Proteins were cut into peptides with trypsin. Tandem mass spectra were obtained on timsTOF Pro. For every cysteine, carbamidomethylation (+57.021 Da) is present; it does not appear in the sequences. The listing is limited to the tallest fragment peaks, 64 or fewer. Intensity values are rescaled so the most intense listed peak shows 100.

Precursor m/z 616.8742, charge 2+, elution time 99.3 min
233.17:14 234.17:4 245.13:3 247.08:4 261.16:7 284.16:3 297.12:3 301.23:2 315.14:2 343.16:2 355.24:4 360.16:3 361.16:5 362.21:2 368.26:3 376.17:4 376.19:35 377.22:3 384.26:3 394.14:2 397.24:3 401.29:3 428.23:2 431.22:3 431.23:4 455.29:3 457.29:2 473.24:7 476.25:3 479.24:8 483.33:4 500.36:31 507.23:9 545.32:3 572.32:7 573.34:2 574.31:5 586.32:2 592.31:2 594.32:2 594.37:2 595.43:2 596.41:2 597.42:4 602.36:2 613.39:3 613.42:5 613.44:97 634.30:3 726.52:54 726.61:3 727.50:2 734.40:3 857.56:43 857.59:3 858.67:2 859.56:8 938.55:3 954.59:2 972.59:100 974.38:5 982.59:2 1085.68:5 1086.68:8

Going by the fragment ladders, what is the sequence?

Converting the precursor at m/z 616.8742 (2+) to neutral mass gives 1231.734 Da.

The y ladder begins at 19.018 (water plus a proton) and is read from the C-terminus:
y(n) 401.29: +382.27 = a gap (residues unknown)
y(n) 500.36: +99.07 = V
y(n) 613.44: +113.08 = L/I
y(n) 726.52: +113.08 = L/I
y(n) 857.56: +131.04 = M
y(n) 972.59: +115.03 = D
y(n) 1085.68: +113.09 = L/I
Spacing between the final y ion and MH+: 147.06 = F

The b ladder begins at 1.007 (a proton) and is read from the N-terminus:
b2 261.16: +260.15 = tentatively F + L/I, order unknown
b3 376.19: +115.03 = D
b4 507.23: +131.04 = M

These singly charged ions give only part of the sequence: FLDMLLV[382.27]. I and L are not distinguished.

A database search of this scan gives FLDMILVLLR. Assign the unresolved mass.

LLR accounts for the 382.27 gap (calc. 382.269).
Whole peptide: calculated 1231.736 Da, measured 1231.734.

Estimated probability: 99%
Marked peaks:
401.29 → y3
500.36 → y4
613.44 → y5
726.52 → y6
857.56 → y7
972.59 → y8
1085.68 → y9
261.16 → b2
376.19 → b3
507.23 → b4
384.26 → y3-NH3
483.33 → y4-NH3
596.41 → y5-NH3
233.17 → a2
245.13 → internal MI
247.08 → internal DM
360.16 → internal LDM
457.29 → internal MILV
473.24 → internal LDMI